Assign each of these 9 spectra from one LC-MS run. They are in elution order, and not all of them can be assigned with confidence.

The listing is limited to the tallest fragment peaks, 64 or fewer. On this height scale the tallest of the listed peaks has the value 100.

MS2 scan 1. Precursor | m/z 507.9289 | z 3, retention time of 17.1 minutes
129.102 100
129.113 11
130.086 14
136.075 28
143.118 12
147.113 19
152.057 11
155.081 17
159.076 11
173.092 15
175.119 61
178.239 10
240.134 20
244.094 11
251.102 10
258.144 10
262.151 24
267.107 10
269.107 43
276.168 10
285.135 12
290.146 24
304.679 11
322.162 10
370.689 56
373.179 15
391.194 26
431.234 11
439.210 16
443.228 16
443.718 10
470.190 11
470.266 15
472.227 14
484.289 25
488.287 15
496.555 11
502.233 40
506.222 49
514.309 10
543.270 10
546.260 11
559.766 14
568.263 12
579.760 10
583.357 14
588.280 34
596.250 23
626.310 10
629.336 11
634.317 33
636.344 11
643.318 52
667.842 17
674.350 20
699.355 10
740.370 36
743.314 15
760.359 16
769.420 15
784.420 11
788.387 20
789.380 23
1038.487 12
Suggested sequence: HKEAIGPDGEVVN(+0.98)R
Confidence: 0.85
Not ruled out: something unlisted (0.15)
Modifications: deamidation on N13 | Error: +4.3 ppm | Species: Mus musculus
Fragment annotation: 175.119: y1 | 290.146: y2 | 789.380: y7 | 674.350: y6 | 488.287: y4 | 472.227: y9^2 | 636.344: b6 | 129.113: R immonium | 443.718: y8^2

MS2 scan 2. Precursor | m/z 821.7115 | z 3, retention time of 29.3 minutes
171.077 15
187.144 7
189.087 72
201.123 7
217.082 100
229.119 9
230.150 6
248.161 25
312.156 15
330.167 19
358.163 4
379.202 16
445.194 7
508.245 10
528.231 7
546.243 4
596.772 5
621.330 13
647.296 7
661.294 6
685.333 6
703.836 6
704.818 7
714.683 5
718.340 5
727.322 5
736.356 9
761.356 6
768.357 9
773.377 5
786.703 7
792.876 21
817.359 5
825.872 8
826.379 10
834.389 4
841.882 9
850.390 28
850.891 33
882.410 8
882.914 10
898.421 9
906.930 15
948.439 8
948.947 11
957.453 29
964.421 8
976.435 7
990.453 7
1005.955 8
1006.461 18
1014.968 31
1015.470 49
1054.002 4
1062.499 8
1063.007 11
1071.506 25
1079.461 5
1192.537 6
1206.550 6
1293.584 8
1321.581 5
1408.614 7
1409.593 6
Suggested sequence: DLQRPDSEHAFSPGSENFDWK as its M+1 isotope
Confidence: 0.45
Not ruled out: something unlisted (0.55)
Fragment annotation: 826.379: y14^2+i | 229.119: b2 | 825.872: y14^2 | 964.421: y8-18 | 201.123: a2 | 761.356: y13^2 | 1079.461: y9 | 817.359: y14-17^2

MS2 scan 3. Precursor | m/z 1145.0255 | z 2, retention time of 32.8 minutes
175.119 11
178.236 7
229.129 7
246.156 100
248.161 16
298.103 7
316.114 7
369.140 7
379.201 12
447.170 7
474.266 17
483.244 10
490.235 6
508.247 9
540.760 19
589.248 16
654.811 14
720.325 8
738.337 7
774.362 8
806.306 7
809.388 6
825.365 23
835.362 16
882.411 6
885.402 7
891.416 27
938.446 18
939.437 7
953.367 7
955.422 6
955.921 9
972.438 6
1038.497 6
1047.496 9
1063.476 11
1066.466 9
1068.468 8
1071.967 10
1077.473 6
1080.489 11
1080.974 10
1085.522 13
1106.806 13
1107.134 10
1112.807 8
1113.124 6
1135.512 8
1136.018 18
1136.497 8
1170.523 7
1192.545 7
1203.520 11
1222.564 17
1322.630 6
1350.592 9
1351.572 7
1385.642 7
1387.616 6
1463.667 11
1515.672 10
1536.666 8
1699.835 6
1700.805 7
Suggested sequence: KSEEDGKEYHFISTEEMTK as its M+1 isotope
Confidence: 0.99
Not ruled out: none in contention
Modifications: none | Species: Mus musculus
Fragment annotation: 825.365: y7 | 938.446: y8 | 1136.018: parent-17^2 | 1222.564: y10 | 248.161: y2 | 589.248: b5 | 1085.522: y9 | 379.201: y3 | 1463.667: b12 | 1203.520: b10 | 1080.489: y18^2 | 1071.967: y18-17^2 | 1350.592: b11 | 508.247: y4 | 955.921: b16^2+i | 1066.466: b9 | 1135.512: parent-18^2 | 774.362: b7 | 720.325: y6-18 | 447.170: int STEE | 885.402: b8-18 | 1385.642: y11 | 738.337: y6 | 955.422: b16^2 | 972.438: y16^2 | 490.235: y4-18

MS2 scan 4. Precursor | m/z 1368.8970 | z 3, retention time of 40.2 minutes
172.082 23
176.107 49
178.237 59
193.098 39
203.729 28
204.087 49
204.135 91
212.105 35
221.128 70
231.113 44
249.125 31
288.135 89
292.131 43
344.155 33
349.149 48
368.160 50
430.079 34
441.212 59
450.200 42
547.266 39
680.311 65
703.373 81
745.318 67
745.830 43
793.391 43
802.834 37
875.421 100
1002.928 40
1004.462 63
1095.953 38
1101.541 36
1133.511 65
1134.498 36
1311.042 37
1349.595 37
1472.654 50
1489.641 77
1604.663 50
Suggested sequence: FTGYQTIQQQSSSETEGEGGNTADAS(+79.97)SEEEGDRVEDGK as its M+1 isotope
Confidence: 0.75
Not ruled out: FTGYQTIQQQSSSETEGEGGNTADASS(+79.97)EEEGDRVEDGK as its M+1 isotope (0.10)
Species: Mus musculus
Fragment annotation (first sequence): 875.421: y8 | 204.135: y2 | 288.135: b3-18 | 703.373: y6 | 1489.641: y14-98 | 221.128: a2 | 745.318: y14-98^2 | 680.311: b6-18 | 1133.511: y10 | 1004.462: y9 | 1604.663: y15-98 | 349.149: int GYQ | 231.113: b2-18 | 292.131: int YQ | 793.391: b7-18 | 450.200: int TGYQ | 1002.928: y20-98^2 | 547.266: y5 | 1095.953: y22-98^2 | 1349.595: y12 | 802.834: y15-98^2 | 344.155: int QQS | 249.125: b2

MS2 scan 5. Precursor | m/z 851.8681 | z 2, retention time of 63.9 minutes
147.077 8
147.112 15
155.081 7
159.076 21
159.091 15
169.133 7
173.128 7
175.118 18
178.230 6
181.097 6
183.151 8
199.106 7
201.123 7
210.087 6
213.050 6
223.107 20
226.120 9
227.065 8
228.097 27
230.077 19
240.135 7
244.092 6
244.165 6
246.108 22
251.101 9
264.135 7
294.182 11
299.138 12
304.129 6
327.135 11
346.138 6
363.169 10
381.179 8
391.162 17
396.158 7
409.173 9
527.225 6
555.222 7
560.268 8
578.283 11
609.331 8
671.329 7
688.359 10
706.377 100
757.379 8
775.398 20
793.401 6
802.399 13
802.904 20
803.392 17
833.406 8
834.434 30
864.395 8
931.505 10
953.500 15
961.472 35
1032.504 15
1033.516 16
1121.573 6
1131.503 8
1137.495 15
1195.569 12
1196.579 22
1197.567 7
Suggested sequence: SASYYAWS(+79.97)PPTTYK as its M+1 isotope
Confidence: 0.90
Not ruled out: none in contention
Modifications: phosphorylation on S8 | Species: Mus musculus
Fragment annotation: 706.377: y6 | 961.472: y8-98 | 228.097: b3-18 | 246.108: b3 | 1196.579: y10-98+i | 159.076: b2 | 775.398: y7-98 | 391.162: b4-18 | 1033.516: y9-98+i | 147.112: y1 | 159.091: W immonium | 1032.504: y9-98 | 1195.569: y10-98 | 688.359: y6-18 | 409.173: b4 | 609.331: y5 | 381.179: a4 | 560.268: int PPTTY

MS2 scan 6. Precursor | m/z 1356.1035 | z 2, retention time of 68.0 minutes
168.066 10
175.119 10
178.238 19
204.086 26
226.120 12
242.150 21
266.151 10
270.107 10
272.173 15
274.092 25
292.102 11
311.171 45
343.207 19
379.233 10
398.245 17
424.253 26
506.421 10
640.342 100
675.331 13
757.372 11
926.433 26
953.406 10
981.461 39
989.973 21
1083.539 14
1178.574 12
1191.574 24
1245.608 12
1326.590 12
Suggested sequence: GAIYSIPISEDGGGGSST(+79.97)PEDPAEAPR as its M+1 isotope
Confidence: 0.30
Not ruled out: GAIYSIPISEDGGGGS(+79.97)STPEDPAEAPR as its M+1 isotope (0.10); GAIYSIPISEDGGGGSS(+79.97)TPEDPAEAPR as its M+1 isotope (0.10); something unlisted (0.50)
Fragment annotation (first sequence): 640.342: y6 | 981.461: y9 | 242.150: b3 | 343.207: y3 | 272.173: y2 | 175.119: y1

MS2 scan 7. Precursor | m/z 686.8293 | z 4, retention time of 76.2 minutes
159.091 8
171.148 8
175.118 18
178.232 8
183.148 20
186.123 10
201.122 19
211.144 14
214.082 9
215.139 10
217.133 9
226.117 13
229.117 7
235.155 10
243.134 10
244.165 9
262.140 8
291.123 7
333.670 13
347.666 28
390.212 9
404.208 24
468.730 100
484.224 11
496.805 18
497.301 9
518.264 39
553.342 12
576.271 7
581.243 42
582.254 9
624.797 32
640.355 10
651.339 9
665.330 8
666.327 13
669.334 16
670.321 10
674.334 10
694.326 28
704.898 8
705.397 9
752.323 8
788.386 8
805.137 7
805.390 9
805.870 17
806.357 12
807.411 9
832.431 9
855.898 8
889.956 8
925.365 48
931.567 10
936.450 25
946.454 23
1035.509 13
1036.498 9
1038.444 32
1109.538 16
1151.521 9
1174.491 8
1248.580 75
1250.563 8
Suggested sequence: DGRDHIIEVVGSSMPLIGDHQD(-18.01)EDK
Confidence: 0.15
Not ruled out: DGRDHIIEVVGSSMPLIGD(-18.01)HQDEDK (0.10); DGRDHIIEVVGSSMPLIGDHQDE(-18.01)DK (0.10); something unlisted (0.65)
Fragment annotation (first sequence): 468.730: b8^2 | 1248.580: y11 | 925.365: y8 | 581.243: b5 | 518.264: b9^2 | 1038.444: y9 | 624.797: y11^2 | 694.326: b6 | 347.666: b6^2 | 936.450: b8 | 404.208: b7^2 | 183.148: int PL-28 | 201.122: int EV-28 | 805.870: y15^2 | 211.144: int PL | 1035.509: b9 | 666.327: a6 | 243.134: int IE | 215.139: int IE-28 | 674.334: b13-18^2 | 214.082: b4-17^2 | 1151.521: y10 | 807.411: b7 | 262.140: y2 | 788.386: b15-18^2 | 291.123: b5^2 | 576.271: y10^2 | 229.117: int EV

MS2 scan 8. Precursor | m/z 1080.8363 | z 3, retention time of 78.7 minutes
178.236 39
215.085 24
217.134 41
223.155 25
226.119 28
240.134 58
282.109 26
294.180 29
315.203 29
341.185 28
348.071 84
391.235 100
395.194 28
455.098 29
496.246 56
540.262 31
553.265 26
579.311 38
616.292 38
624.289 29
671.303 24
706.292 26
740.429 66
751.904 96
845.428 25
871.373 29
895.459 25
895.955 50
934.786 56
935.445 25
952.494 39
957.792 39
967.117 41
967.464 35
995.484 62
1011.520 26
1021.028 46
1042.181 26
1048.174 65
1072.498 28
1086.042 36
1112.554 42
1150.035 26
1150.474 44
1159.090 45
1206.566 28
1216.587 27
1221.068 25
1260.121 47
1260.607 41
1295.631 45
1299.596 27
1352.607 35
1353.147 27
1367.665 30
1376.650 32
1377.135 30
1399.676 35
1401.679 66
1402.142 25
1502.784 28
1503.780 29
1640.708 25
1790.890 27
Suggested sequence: ASLSPDAS(+79.97)DFEHITADTPSRPLSATSN(+0.98)PFK
Confidence: 0.80
Not ruled out: something unlisted (0.20)
Fragment annotation: 391.235: y3 | 1048.174: parent-98^3 | 895.955: y17^2 | 1021.028: y19^2 | 1159.090: y21^2 | 952.494: y18^2 | 1352.607: b13-98 | 1376.650: b27-98^2 | 1503.780: y14 | 624.289: b7-18 | 294.180: y2 | 341.185: b4-18 | 1790.890: y17 | 1216.587: y22^2 | 553.265: b6-18 | 845.428: y16^2

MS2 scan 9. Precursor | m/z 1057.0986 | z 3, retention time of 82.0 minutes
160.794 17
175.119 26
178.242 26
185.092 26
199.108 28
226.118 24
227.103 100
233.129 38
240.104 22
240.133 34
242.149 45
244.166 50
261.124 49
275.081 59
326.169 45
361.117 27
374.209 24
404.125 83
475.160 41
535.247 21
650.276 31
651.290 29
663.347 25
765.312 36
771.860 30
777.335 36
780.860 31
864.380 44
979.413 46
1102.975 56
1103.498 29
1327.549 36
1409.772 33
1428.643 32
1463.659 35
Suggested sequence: NC(+57.02)EAPYIPEVSS(+79.97)PTDTSNFDVDDDC(+57.02)LK as its M+1 isotope
Confidence: 0.50
Not ruled out: NC(+57.02)EAPYIPEVS(+79.97)SPTDTSNFDVDDDC(+57.02)LK as its M+1 isotope (0.20); NC(+57.02)EAPYIPEVSSPT(+79.97)DTSNFDVDDDC(+57.02)LK as its M+1 isotope (0.10); NC(+57.02)EAPY(+79.97)IPEVSSPTDTSNFDVDDDC(+57.02)LK as its M+1 isotope (0.05); something unlisted (0.15)
Species: Mus musculus
Fragment annotation (first sequence): 404.125: b3 | 275.081: b2 | 979.413: y8 | 326.169: int PEV | 864.380: y7 | 475.160: b4 | 765.312: y6 | 1327.549: y11 | 650.276: y5 | 361.117: int C(+57.02)EA | 374.209: int PYI | 535.247: y4

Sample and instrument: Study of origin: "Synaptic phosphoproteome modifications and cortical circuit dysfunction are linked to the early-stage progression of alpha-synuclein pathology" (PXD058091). The sample originates from Mus musculus. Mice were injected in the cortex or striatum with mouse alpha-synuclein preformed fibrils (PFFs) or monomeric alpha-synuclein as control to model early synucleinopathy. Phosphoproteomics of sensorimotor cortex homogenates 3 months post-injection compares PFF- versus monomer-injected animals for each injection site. Sample conditions: strain: C57; material: sensorimotor cortex homogenate; treatment: alpha-synuclein preformed fibrils; time: 3 months post-injection; extract: phosphopeptide enrichment (PolyMAC). The digestion used trypsin. Fragmentation: HCD; instrument: Orbitrap Fusion Lumos.